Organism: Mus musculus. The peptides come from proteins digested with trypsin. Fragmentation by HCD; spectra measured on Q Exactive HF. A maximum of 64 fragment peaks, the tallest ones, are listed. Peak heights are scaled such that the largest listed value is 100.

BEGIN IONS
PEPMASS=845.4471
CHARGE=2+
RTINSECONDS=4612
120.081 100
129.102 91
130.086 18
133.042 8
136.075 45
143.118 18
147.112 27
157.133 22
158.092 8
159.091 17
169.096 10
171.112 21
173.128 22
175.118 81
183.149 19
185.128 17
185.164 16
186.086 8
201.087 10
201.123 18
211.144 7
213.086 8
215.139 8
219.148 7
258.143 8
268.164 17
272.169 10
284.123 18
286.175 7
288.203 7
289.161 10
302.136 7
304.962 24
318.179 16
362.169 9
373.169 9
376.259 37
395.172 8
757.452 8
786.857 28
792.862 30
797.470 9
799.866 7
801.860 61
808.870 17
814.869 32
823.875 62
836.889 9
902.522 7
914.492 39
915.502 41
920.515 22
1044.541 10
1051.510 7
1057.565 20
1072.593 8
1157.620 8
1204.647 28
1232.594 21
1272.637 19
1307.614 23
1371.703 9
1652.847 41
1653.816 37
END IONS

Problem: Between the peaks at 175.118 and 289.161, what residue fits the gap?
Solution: They sit 114.043 apart, and that matches asparagine (N) (residue mass 114.043).

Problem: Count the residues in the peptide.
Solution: 14 residues long.

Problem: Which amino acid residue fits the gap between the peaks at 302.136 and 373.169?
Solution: Peak-to-peak difference 71.033; matches alanine (A), residue mass 71.037.

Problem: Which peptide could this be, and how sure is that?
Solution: ETAAIFHYLIIENR
Estimated confidence: 99%

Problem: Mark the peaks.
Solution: 120.081 is imm. F, 136.075 is imm. Y, 158.092 is y1-NH3, 175.118 is y1, 213.086 is b2-H2O, 284.123 is b3-H2O, 289.161 is y2, 302.136 is b3, 373.169 is b4, 757.452 is y6, 920.515 is y7, 1057.565 is y8, 1204.647 is y9